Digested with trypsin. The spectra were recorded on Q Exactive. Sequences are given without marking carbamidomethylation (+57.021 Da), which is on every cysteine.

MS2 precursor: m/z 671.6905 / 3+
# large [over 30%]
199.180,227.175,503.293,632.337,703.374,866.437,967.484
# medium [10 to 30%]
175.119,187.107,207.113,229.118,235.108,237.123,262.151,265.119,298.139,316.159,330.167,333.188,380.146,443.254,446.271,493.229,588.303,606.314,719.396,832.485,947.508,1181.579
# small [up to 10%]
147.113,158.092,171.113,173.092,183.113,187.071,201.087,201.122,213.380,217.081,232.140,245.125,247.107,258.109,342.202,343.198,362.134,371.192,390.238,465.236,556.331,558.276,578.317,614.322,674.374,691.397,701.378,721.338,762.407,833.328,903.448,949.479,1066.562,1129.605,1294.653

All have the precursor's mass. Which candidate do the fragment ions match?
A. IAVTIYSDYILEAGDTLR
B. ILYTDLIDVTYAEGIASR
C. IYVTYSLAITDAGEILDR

Option B. In terms of matched b and y ions, the counts are 2 for A, 17 for B and 1 for C.

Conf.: 0.99
Annotation: 175.119 y1, 262.151 y2, 333.188 y3, 446.271 y4, 503.293 y5, 632.337 y6, 703.374 y7, 866.437 y8, 967.484 y9, 1181.579 y11, 1294.653 y12, 227.175 b2, 390.238 b3, 606.314 b5, 719.396 b6, 832.485 b7, 947.508 b8, 158.092 y1-NH3, 245.125 y2-NH3, 316.159 y3-NH3, 614.322 y6-H2O, 949.479 y9-H2O, 588.303 b5-H2O, 1129.605 b10-H2O, 199.180 a2, 578.317 a5, 691.397 a6, 171.113 internal GI, 173.092 internal AE-CO, 183.113 internal VT-H2O, 187.071 internal EG, 201.087 internal AE, 201.122 internal VT, 207.113 internal YA-CO, 217.081 internal TD, 229.118 internal DL, 235.108 internal YA, 237.123 internal YT-CO, 247.107 internal YT-H2O, 258.109 internal AEG, 265.119 internal YT, 330.167 internal TDL, 342.202 internal DLI, 362.134 internal YTD-H2O, 371.192 internal AEGI, 380.146 internal YTD, 493.229 internal LYTD